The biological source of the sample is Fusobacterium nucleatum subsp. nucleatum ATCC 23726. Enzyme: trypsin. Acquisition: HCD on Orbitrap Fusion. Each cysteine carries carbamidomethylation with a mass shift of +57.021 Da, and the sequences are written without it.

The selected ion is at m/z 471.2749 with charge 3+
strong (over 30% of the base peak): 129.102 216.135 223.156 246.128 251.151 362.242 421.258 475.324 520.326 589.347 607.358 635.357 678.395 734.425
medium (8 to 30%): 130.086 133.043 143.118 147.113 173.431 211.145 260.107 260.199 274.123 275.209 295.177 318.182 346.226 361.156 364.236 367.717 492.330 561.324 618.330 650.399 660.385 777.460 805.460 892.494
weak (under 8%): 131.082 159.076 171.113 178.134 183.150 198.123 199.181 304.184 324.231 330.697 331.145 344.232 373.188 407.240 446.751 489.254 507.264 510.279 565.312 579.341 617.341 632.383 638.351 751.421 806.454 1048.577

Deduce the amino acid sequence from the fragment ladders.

Taking the precursor at m/z 471.2749 with its charge of 3+, we get a neutral mass of 1410.803 Da.

y-ion series, C-terminus onward, starting at 19.018 (water plus a proton):
y1 147.113: +128.095 = K
y2 275.209: +128.096 = K
y3 362.242: +87.033 = S
y4 475.324: +113.082 = L/I
y5 635.357: +160.033 = C(+57.02)
y6 734.425: +99.068 = V
y7 805.460: +71.035 = A
y8 892.494: +87.034 = S
y? 1048.577: +156.083 = tentatively R, or G + V, order unknown
Remainder from the last y ion to MH+: 363.23 = an open gap

From the N-terminus, the b series, with one proton (1.007) as its origin:
b2 251.151: +250.144 = tentatively H + L/I, order unknown
b3 364.236: +113.085 = L/I
b4 421.258: +57.022 = G
b5 520.326: +99.068 = V
b6 607.358: +87.032 = S
b7 678.395: +71.037 = A
b8 777.460: +99.065 = V

Combined: {250.144}LGVSAVCLSKK. These steps give only the mass of each gap. Mass does not tell L from I, so L stands for either.

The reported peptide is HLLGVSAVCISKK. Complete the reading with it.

HL weighs 250.143, for the gap of 250.144.
Peptide mass: 1410.802 Da (calculated).

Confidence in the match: confident, 99%
Peak labels: 147.113 = y1, 275.209 = y2, 362.242 = y3, 475.324 = y4, 635.357 = y5, 318.182 = y5 2+, 734.425 = y6, 367.717 = y6 2+, 805.460 = y7, 892.494 = y8, 446.751 = y8 2+, 1048.577 = y10, 251.151 = b2, 364.236 = b3, 421.258 = b4, 520.326 = b5, 607.358 = b6, 304.184 = b6 2+, 678.395 = b7, 777.460 = b8, 129.102 = y1-H2O, 130.086 = y1-NH3, 344.232 = y3-H2O, 617.341 = y5-H2O, 618.330 = y5-NH3, 346.226 = b3-H2O, 589.347 = b6-H2O, 295.177 = b6-H2O 2+, 660.385 = b7-H2O, 330.697 = b7-H2O 2+, 223.156 = a2, 492.330 = a5, 650.399 = a7, 131.082 = internal-SA-CO, 143.118 = internal-LG-CO, 159.076 = internal-SA, 171.113 = internal-LG, 198.123 = internal-SK-H2O, 216.135 = internal-SK, 246.128 = internal-CI-CO, 260.107 = internal-VC, 274.123 = internal-CI, 331.145 = internal-AVC, 361.156 = internal-CIS, 489.254 = internal-CISK, 133.043 = immonium C(cam)